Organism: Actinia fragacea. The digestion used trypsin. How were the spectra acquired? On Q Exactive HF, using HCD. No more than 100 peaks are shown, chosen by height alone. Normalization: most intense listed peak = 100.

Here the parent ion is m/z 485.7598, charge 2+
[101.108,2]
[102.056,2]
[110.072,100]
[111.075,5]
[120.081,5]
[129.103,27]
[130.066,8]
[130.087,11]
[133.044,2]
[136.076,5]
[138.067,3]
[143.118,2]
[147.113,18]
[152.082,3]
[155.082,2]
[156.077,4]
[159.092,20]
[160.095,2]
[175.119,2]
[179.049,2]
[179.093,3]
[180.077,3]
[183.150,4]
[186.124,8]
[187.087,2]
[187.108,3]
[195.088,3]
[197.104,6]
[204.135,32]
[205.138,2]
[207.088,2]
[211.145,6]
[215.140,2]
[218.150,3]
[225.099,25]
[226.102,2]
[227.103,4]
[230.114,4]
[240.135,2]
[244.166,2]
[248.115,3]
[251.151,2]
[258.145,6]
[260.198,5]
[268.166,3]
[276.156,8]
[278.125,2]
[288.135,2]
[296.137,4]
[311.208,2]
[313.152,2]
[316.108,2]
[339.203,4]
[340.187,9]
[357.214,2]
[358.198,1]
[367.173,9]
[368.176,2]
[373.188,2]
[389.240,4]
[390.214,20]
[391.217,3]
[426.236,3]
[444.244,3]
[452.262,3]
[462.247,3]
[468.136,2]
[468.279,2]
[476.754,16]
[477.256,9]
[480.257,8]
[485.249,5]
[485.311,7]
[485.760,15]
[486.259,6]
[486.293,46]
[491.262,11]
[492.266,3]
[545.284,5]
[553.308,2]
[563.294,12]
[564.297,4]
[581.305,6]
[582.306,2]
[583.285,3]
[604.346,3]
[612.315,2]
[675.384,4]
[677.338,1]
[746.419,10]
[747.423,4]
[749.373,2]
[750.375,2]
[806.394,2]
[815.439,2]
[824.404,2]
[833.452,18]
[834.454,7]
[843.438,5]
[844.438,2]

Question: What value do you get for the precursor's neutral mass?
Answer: The neutral mass is 969.505 Da, from (m/z − 1.00728) × 2.

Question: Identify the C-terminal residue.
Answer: Lysine, K.

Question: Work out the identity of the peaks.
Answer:
147.11,y1 +K
204.14,y2 +G
390.21,y3 +W
491.26,y4 +T
604.35,y5 +L
675.38,y6 +A
746.42,y7 +A
833.45,y8 +S
225.10,b2 +HS
296.14,b3 +A
367.17,b4 +A
480.26,b5 +L
581.31,b6 +T
824.40,b8 +WG
129.10,y1-H2O
130.09,y1-NH3
186.12,y2-H2O
187.11,y2-NH3
373.19,y3-NH3
815.44,y8-H2O
207.09,b2-H2O
278.13,b3-H2O
462.25,b5-H2O
563.29,b6-H2O
749.37,b7-H2O
806.39,b8-H2O
197.10,a2
452.26,a5
553.31,a6
476.75,precursor-H2O++
485.76,precursor++
215.14,internal-LT
230.11,internal-SAA
288.14,internal-TW
357.21,internal-AALT
101.11,Imm-K
110.07,Imm-H
159.09,Imm-W
111.08,Imm-H isotope
160.10,Imm-W isotope
205.14,y2 isotope
226.10,b2 isotope
368.18,b4 isotope
391.22,y3 isotope
477.26,precursor-H2O++ isotope
486.26,precursor++ isotope
492.27,y4 isotope
564.30,b6-H2O isotope
582.31,b6 isotope
747.42,y7 isotope
750.38,b7-H2O isotope
834.45,y8 isotope

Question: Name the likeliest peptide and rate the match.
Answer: {"HSAALTWGK": "99%"}

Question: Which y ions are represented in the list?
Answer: y1, y2, y3, y4, y5, y6, y7 and y8.